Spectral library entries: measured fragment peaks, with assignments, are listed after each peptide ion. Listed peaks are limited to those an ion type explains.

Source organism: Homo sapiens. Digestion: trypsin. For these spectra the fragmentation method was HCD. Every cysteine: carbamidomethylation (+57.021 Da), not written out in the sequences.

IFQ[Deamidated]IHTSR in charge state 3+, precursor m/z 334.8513
110.073	273	imm(H)
120.082	976	imm(F)
175.121	151	y1
223.157	16	int. IH-CO
233.167	168	a2
239.117	43	int. HT
241.629	243	y4-H2O^2
243.150	21	b2-H2O
249.125	425	int. FQ[Deamidated]-CO
250.634	560	y4^2
251.154	75	int. IH
262.153	137	y2
277.120	396	int. FQ[Deamidated]
298.172	101	y5-H2O^2
307.177	291	y5^2
345.191	48	y3-H2O
362.200	82	b6-H2O^2
362.693	341	b6-NH3^2
363.201	759	y3
371.698	104	y6^2
436.228	86	y7-H2O^2
445.234	384	y7^2
482.249	113	y4-H2O
500.262	999	y4
527.268	20	int. FQ[Deamidated]IH
595.336	50	y5-H2O
613.347	824	y5
724.382	65	y6-H2O
742.390	179	y6
How sure: very strong

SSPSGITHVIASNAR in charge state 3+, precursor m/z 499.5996
110.072	793	imm(H)
143.118	202	int. GI-CO
147.077	471	a2
157.097	139	int. SP-CO
167.082	41	int. SP-H2O
171.113	83	int. GI
175.072	325	b2
175.119	113	y1
185.092	118	int. SP
239.114	64	int. TH
242.113	49	int. PSG
341.146	31	b4-H2O
355.198	60	int. PSGI
434.243	115	y8^2
441.577	999	y13^3
447.231	134	y4
456.245	49	int. PSGIT
484.767	103	y9^2
493.595	45	prec-H2O^3
518.268	515	y5
569.820	302	y11^2
593.305	261	int. PSGITH
604.331	50	y12-H2O^2
613.337	731	y12^2
631.353	885	y6
652.858	49	y13-H2O^2
653.359	51	y13-H2O^2 M+1
661.863	975	y13^2
730.421	349	y7
867.481	140	y8
968.528	152	y9
How sure: very strong

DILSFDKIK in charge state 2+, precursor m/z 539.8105
120.081	80	imm(F)
129.102	133	y1-H2O
130.086	31	y1-NH3
147.112	60	y1
199.180	24	int. IL-CO
201.123	999	a2
207.112	11	int. SF-CO
227.175	14	int. IL
229.118	342	b2
235.107	14	int. SF
244.129	72	int. DK
260.195	20	y2
325.696	11	y5^2
342.202	42	b3
350.135	21	int. SFD
388.290	56	y3
391.195	21	int. FDK
425.754	76	y7^2
429.236	10	b4
463.217	32	int. LSFD
478.227	35	int. SFDK
482.297	15	y8^2
503.319	42	y4
504.279	15	int. FDKI
531.297	13	prec-NH3^2
650.387	102	y5
719.403	13	y6-H2O
737.417	406	y6
832.496	27	y7-H2O
850.501	362	y7
932.501	16	b8
How sure: strong

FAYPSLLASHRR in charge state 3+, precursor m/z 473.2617
110.072	15	imm(H)
112.087	14	imm(R-NH3)
120.081	575	imm(F)
136.076	416	imm(Y)
175.119	102	y1
185.092	18	int. PS
191.118	251	a2
219.113	206	b2
280.165	13	int. PSL-H2O
298.176	11	int. PSL
346.205	73	y9^3
370.220	15	y6^2
382.177	16	b3
400.560	33	y10^3
426.762	20	y7^2
470.278	90	y8^2
509.799	36	y9-H2O^2
510.290	56	y9-NH3^2
518.805	999	y9^2
591.331	31	y10-H2O^2
591.823	34	y10-NH3^2
600.336	682	y10^2
609.322	14	y5-NH3
626.849	11	y11-H2O^2
627.345	14	y11-NH3^2
635.855	337	y11^2
722.406	11	y6-NH3
739.433	10	y6
922.524	11	y8-NH3
How sure: very strong